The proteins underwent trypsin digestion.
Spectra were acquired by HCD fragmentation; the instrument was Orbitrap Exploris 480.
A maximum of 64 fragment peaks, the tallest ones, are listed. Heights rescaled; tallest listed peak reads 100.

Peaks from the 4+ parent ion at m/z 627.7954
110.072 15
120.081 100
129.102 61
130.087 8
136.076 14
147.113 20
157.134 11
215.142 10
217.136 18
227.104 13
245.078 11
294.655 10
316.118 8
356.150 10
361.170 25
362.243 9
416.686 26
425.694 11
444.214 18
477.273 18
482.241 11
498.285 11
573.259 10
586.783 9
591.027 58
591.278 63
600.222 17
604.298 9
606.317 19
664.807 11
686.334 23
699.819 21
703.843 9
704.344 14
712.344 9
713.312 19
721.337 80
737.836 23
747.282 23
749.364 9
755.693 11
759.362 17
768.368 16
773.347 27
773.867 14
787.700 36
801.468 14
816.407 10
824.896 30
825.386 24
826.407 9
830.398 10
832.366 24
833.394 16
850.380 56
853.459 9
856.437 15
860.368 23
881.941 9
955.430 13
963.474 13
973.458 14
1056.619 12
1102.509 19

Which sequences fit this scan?
FPEEDEILEKDEALEDEDSKK
Estimated confidence: confident, 99%
Other possibilities: none

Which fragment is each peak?
147.113 [y1] | 362.243 [y3] | 477.273 [y4] | 606.317 [y5] | 721.337 [y6] | 361.170 [y6++] | 850.380 [y7] | 425.694 [y7++] | 963.474 [y8] | 482.241 [y8++] | 703.843 [y12++] | 768.368 [y13++] | 824.896 [y14++] | 712.344 [y18+++] | 787.700 [y20+++] | 591.027 [y20++++] | 747.282 [b6] | 860.368 [b7] | 973.458 [b8] | 1102.509 [b9] | 737.836 [b12++] | 773.347 [b13++] | 129.102 [y1-H2O] | 130.087 [y1-NH3] | 294.655 [y5-H2O++] | 832.366 [y7-H2O] | 416.686 [y7-H2O++] | 573.259 [y10-H2O++] | 759.362 [y13-H2O++] | 600.222 [b5-H2O] | 955.430 [b8-H2O] | 664.807 [b11-NH3++] | 217.136 [a2] | 227.104 [PE internal] | 245.078 [ED internal] | 316.118 [DEA internal] | 444.214 [KDEA internal] | 120.081 [immonium F] | 591.278 [y20++++ isotope] | 704.344 [y12++ isotope]